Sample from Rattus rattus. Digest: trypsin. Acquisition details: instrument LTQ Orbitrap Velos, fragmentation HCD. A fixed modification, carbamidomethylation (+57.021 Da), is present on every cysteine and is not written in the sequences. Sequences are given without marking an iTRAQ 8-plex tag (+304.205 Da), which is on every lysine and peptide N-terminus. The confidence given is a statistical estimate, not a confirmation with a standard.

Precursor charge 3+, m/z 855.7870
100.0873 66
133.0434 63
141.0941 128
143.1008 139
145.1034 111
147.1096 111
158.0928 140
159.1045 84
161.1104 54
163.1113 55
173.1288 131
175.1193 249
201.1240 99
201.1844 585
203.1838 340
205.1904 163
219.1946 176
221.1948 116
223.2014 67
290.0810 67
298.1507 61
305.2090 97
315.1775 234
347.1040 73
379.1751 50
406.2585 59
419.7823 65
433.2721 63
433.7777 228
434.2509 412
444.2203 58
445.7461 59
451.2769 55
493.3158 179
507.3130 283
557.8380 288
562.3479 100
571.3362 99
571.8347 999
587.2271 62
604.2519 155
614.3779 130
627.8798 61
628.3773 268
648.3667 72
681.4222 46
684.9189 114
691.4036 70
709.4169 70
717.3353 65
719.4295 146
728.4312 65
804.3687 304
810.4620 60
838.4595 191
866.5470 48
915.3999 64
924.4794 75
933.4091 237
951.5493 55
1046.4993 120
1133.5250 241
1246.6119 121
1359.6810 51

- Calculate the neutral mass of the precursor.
  2564.339 Da; that is (m/z − 1.00728) times 3.

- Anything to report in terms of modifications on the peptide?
  Yes, namely oxidation on M15.

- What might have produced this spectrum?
    EKFEILSLESLCEGM[Oxidation]R [secure, 99%]

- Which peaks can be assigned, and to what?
  m/z 133.0434: immonium C(cam)
m/z 158.0928: y1-NH3
m/z 175.1193: y1
m/z 305.2090: intact tag
m/z 315.1775: y3-CH4SO
m/z 347.1040: internal-CEG
m/z 379.1751: y3
m/z 406.2585: a1
m/z 433.7777: b2^2
m/z 434.2509: b1
m/z 444.2203: y4-CH4SO
m/z 507.3130: b3^2
m/z 571.8347: b4^2
m/z 604.2519: y5-CH4SO
m/z 628.3773: b5^2
m/z 684.9189: b6^2
m/z 691.4036: internal-KFE-H2O
m/z 709.4169: internal-KFE
m/z 717.3353: y6-CH4SO
m/z 719.4295: b7-H2O^2
m/z 728.4312: b7^2
m/z 804.3687: y7-CH4SO
m/z 866.5470: b2
m/z 933.4091: y8-CH4SO
m/z 1046.4993: y9-CH4SO
m/z 1133.5250: y10-CH4SO
m/z 1246.6119: y11-CH4SO
m/z 1359.6810: y12-CH4SO

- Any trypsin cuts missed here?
  Cleavage was missed after K2, for a total of 1.

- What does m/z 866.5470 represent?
  m/z 866.5470, ion b2, the first 2 residues (EK), charge 1+.